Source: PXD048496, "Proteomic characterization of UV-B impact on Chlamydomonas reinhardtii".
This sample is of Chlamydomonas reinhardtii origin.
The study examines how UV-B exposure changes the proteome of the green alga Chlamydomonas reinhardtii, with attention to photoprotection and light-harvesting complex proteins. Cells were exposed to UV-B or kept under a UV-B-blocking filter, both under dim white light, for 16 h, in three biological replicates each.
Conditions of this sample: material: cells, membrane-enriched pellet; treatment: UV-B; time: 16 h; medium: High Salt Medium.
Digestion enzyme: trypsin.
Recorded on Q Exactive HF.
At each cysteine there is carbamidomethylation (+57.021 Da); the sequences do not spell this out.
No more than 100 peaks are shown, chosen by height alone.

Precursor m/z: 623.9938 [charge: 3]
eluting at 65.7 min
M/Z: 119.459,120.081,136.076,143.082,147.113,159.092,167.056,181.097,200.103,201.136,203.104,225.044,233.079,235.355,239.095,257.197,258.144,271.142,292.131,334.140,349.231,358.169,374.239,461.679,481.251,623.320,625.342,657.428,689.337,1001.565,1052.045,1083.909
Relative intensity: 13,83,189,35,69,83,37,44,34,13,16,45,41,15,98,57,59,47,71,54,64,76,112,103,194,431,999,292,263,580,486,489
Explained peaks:
* 147.113 = y1
* 374.239 = y4
* 657.428 = y7
* 1001.565 = y11
* 143.082 = b2
* 200.103 = b3
* 271.142 = internal AAQ
Suggested sequence: AAGEGAAQAAADASAALVGAVK
Match probability: 0.90
PTMs: none
Elemental formula: C78H132N24O29
Theoretical neutral mass: 1868.9592 Da
Precursor error: +0.2 ppm
Share of listed intensity explained: 23%
Bond coverage: 6 of 21
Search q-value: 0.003
Source protein: Uncharacterized protein (CHLRE_05g230850v5, A0A2K3DRY6)
Location: 426-447
Protein's organism: Chlamydomonas reinhardtii
Measured neutral mass: 1868.960 Da
Order not fixed by the main ion series: E4-A11, D12-A15, A16-V18, G19-V21